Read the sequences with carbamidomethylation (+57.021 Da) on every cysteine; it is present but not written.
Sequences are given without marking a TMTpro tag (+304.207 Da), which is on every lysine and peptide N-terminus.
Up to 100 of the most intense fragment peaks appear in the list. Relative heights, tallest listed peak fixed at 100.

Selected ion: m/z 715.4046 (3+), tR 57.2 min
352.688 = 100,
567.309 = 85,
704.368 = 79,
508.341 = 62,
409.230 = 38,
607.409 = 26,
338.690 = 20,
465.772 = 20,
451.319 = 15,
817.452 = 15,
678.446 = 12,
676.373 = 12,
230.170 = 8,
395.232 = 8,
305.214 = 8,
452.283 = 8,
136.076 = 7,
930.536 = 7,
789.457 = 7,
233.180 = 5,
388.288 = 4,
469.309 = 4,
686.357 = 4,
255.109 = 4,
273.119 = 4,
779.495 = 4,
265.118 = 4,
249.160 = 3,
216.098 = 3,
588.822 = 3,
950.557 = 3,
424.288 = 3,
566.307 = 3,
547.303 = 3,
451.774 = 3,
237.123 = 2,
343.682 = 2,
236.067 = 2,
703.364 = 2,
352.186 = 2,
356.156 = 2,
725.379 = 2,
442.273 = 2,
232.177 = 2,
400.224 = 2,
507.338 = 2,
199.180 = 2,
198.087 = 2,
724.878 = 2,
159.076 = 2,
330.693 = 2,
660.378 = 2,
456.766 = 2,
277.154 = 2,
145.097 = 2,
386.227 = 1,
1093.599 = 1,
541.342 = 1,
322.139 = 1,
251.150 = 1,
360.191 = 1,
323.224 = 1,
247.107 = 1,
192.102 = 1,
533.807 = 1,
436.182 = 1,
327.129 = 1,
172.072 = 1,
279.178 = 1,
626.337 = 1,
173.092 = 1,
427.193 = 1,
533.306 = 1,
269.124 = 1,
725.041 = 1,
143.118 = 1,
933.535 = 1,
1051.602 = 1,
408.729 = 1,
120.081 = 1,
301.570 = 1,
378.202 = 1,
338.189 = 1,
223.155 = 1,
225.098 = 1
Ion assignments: y1 +K = 451.319; y2 +G = 508.341; y3 +V = 607.409; y4 +A = 678.446; y5 +T = 779.495; y7 +GN = 950.557; y8 +T = 1051.602; y12^2+ = 789.457; b1 +F = 452.283; b2 +D = 567.309; b3 +H = 704.368; b3^2+ = 352.688; b4 +I = 817.452; b4^2+ = 409.230; b5 +L = 930.536; b5^2+ = 465.772; b6 +Y = 1093.599; b6^2+ = 547.303; b8^2+ +TG = 626.337; y7-NH3 = 933.535; b3-H2O = 686.357; b3-H2O^2+ = 343.682; b4-H2O^2+ = 400.224; b5-H2O^2+ = 456.766; b7-H2O^2+ = 588.822; b10-H2O^2+ = 724.878; a1 = 424.288; a3 = 676.373; internal-TA-CO = 145.097; internal-TG = 159.076; internal-GN = 172.072; internal-TA = 173.092; internal-NT-H2O = 198.087; internal-NT = 216.098; internal-HI-CO = 223.155; internal-YT-CO = 237.123; internal-YT-H2O = 247.107; internal-LY-CO = 249.160; internal-HI = 251.150; internal-TGN-H2O = 255.109; internal-YT = 265.118; internal-TGN = 273.119; internal-LY = 277.154; internal-YTG = 322.139; internal-LYT-H2O = 360.191; internal-LYT = 378.202; internal-YTGN = 436.182; immonium F = 120.081; immonium Y = 136.076; whole tag = 305.214; b10-H2O^2+ isotope = 725.379
Interpretation: FDHILYTGNTAVGK (0.99)
Elemental formula: C86[13C]14H156N20[15N]4O27
Precursor mass error: -0.1 ppm
Explained intensity: 86%
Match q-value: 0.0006
Protein: Aldehyde dehydrogenase family 3 member A2 (Aldh3a2, P30839)
Location: 178-191
Organism: Rattus norvegicus
Observed mass: 2143.192 Da
Order not shown by the fragments: none

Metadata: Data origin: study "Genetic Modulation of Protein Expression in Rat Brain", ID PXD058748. Source organism: Rattus norvegicus. Conditions of this sample: material: whole brain. Proteins were proteolysed with trypsin. How were the spectra acquired? On Orbitrap Fusion, using HCD.